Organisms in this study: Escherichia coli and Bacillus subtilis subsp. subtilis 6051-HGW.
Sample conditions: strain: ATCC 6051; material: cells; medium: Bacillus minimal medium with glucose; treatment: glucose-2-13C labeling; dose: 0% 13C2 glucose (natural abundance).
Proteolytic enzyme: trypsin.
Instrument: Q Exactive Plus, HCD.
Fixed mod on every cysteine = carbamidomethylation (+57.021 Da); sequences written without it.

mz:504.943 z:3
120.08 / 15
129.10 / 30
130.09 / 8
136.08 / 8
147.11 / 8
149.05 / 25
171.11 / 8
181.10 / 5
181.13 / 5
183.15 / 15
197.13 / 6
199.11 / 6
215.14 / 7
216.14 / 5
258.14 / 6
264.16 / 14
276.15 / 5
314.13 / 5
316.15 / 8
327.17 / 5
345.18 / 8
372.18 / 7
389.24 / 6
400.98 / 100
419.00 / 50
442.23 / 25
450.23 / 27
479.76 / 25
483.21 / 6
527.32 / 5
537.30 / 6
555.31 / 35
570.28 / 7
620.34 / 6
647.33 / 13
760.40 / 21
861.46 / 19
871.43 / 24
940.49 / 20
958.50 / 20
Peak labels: 129.10: y1-H2O, 130.09: y1-NH3, 147.11: y1, 199.11: b2-NH3, 216.14: b2, 258.14: y2-H2O, 276.15: y2, 314.13: int(SEP), 327.17: b3-H2O, 345.18: b3, 372.18: int(LEE), 389.24: y3, 442.23: b4, 479.76: y8++, 527.32: a5, 537.30: b5-H2O, 555.31: b5, 570.28: int(PTLEE), 647.33: y5, 760.40: y6, 861.46: y7, 940.49: y8-H2O, 958.50: y8
Top candidate: KSEPIPTLEEIEK
ID confidence: almost certain
Formula: C67H113N15O24 | Explained intensity: 47% | Bond coverage: 10 of 12 | From protein: SPbeta prophage-derived stress response protein SCP1 (yorD, P68575) | Protein's organism: Bacillus subtilis | Observed mass: 1511.807 Da | Residues whose order the peaks leave open: K1-S2